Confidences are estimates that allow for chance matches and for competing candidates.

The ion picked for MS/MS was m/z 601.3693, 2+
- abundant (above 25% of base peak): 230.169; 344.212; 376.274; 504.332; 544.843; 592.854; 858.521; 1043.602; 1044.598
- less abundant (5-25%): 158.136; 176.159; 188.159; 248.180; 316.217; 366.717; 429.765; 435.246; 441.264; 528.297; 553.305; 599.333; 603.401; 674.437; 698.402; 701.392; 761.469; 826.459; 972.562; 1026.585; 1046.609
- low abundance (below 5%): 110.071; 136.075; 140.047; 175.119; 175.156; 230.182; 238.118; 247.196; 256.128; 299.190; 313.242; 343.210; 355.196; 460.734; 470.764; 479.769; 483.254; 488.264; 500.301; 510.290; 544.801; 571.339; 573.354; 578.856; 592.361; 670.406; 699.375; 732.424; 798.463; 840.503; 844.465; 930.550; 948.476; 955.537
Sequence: [TMT6plex]-NPSAVQK[TMT6plex]
Match confidence: 0.99
Other possibilities: nothing close
Modifications: a TMT 6/10/11-plex tag on the N-terminus and a TMT 6/10/11-plex tag on K7; Theoretical neutral mass: 1200.7232 Da; Error: +0.7 ppm; Explained intensity: 62%; Backbone bonds with an ion: 6 of 6; Neutral mass: 1200.724 Da
Assignments: 376.274 y1, 504.332 y2, 603.401 y3, 674.437 y4, 761.469 y5, 858.521 y6, 429.765 y6++, 344.212 b1, 441.264 b2, 528.297 b3, 599.333 b4, 698.402 b5, 826.459 b6, 840.503 y6-H2O, 510.290 b3-H2O, 316.217 a1, 500.301 a3, 571.339 a4, 670.406 a5, 798.463 a6, 592.361 precursor-H2O++, 592.854 precursor-NH3++, 238.118 int PSA-H2O, 256.128 int PSA, 355.196 int PSAV, 483.254 int PSAVQ, 230.169 cleaved tag

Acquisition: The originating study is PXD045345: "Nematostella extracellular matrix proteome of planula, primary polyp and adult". In terms of species, the sample is from Nematostella vectensis. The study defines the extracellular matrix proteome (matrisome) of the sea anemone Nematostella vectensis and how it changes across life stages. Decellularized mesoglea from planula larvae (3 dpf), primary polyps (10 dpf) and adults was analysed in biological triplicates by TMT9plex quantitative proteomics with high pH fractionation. Sample conditions: material: decellularized mesoglea (extracellular matrix). Proteolysis was carried out with trypsin. MS/MS acquired on Q Exactive.